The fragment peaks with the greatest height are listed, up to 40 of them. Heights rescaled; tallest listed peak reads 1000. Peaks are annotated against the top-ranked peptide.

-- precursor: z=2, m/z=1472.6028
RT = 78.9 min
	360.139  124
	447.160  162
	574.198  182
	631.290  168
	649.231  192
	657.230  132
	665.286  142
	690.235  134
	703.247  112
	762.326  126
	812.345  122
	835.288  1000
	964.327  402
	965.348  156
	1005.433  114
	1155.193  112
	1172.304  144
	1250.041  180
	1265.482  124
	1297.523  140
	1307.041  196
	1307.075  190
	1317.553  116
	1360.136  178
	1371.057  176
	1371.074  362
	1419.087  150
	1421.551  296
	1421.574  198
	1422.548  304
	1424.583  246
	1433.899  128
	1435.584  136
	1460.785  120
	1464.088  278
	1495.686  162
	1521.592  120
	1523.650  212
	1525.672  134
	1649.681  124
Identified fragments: y6+ = 649.231 | y8+ +GE = 835.288 | y9+ +E = 964.327 | y12+ +DSV = 1265.482 | y14+ +GV = 1421.551 | y16+ +EV = 1649.681 | b4+ = 447.160 | b12+ = 1424.583 | b13+ +V = 1523.650 | b13++ = 762.326 | y5-H2O+ = 574.198 | b24-NH3++ = 1297.523 | prec-NH3++ = 1464.088 | y14+ isotope = 1422.548
Plausible peptides:
  EDMAALEKDYEEVGVDSVEGEGEEEGE	0.80
Precursor neutral mass: 2943.191 Da

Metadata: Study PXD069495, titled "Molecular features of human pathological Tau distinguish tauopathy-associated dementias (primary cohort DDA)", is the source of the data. The biological source of the sample is Homo sapiens. Conditions of this sample: material: cerebral cortex; clinical group: Alzheimer disease; extract: sarkosyl-insoluble fraction. Protein digestion was performed with trypsin. MS/MS acquired on timsTOF Pro.